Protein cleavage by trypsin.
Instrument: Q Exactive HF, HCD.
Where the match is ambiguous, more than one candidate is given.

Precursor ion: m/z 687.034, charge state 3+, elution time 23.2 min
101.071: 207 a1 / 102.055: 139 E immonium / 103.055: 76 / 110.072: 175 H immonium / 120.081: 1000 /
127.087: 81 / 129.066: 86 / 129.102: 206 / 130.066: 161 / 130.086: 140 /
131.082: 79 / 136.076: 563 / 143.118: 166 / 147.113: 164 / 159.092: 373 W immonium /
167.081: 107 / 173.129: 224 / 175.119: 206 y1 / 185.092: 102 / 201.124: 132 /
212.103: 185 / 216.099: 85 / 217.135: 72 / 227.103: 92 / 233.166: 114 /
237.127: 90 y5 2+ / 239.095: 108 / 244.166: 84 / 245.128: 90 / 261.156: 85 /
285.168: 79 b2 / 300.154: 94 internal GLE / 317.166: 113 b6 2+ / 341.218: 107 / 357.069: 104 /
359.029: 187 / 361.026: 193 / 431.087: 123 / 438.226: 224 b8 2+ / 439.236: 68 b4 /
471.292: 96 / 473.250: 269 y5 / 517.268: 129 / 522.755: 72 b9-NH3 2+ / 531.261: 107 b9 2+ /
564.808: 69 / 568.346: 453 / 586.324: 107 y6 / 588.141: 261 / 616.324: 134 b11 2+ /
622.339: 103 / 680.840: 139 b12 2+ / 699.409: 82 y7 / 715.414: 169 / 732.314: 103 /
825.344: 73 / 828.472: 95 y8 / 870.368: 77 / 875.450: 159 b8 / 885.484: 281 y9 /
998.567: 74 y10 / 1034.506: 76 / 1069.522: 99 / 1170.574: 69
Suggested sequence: QRPGHGLEWIGEILPGSGR [0.99]
Modified residues: none
Chemical formula: C91H143N29O26
Share of listed intensity explained: 33%
Bonds covered: 11 of 18
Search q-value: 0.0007
Order not shown by the fragments: Q1-R2, P3-G4, H5-G6, L7-E8, P15-G18